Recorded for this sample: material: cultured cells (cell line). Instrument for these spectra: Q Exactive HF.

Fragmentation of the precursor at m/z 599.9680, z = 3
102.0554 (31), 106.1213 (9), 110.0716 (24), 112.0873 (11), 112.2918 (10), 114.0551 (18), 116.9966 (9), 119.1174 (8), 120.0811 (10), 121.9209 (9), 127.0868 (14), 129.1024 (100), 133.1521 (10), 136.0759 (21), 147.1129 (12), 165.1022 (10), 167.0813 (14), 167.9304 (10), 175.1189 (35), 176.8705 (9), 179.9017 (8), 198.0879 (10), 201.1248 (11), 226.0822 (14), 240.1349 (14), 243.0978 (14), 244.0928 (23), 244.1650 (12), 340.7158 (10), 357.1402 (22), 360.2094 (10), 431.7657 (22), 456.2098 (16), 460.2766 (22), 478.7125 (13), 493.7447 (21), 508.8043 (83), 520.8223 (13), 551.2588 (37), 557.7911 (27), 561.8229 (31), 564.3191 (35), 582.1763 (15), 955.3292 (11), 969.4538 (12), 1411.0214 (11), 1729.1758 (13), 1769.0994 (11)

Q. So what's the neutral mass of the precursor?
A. Subtract 1.00728 from the m/z and multiply the result by 3: 1796.882 Da.

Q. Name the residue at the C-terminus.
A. K (lysine).

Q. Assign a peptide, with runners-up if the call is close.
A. [Acetyl]-AENVVEPGPPS[Phospho]AKRPK (very high, 99%)

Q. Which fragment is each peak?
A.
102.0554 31 imm(E)
106.1213 9 unassigned
110.0716 24 unassigned
112.0873 11 imm(R-NH3)
112.2918 10 unassigned
114.0551 18 b1
116.9966 9 unassigned
119.1174 8 unassigned
120.0811 10 unassigned
121.9209 9 unassigned
127.0868 14 unassigned
129.1024 100 y1-H2O
133.1521 10 unassigned
136.0759 21 unassigned
147.1129 12 y1
165.1022 10 unassigned
167.0813 14 unassigned
167.9304 10 unassigned
175.1189 35 unassigned
176.8705 9 unassigned
179.9017 8 unassigned
198.0879 10 unassigned
201.1248 11 unassigned
226.0822 14 unassigned
240.1349 14 unassigned
243.0978 14 b2
244.0928 23 unassigned
244.1650 12 y2
340.7158 10 unassigned
357.1402 22 b3
360.2094 10 unassigned
431.7657 22 y8-H3PO4 2+
456.2098 16 b4
460.2766 22 y9-H3PO4 2+
478.7125 13 unassigned
493.7447 21 unassigned
508.8043 83 y10-H3PO4 2+
520.8223 13 unassigned
551.2588 37 unassigned
557.7911 27 y10 2+
561.8229 31 unassigned
564.3191 35 unassigned
582.1763 15 unassigned
955.3292 11 unassigned
969.4538 12 unassigned
1411.0214 11 unassigned
1729.1758 13 unassigned
1769.0994 11 unassigned

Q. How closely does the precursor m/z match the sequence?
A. The error is 0.0 ppm, given a calculated m/z of 599.9680.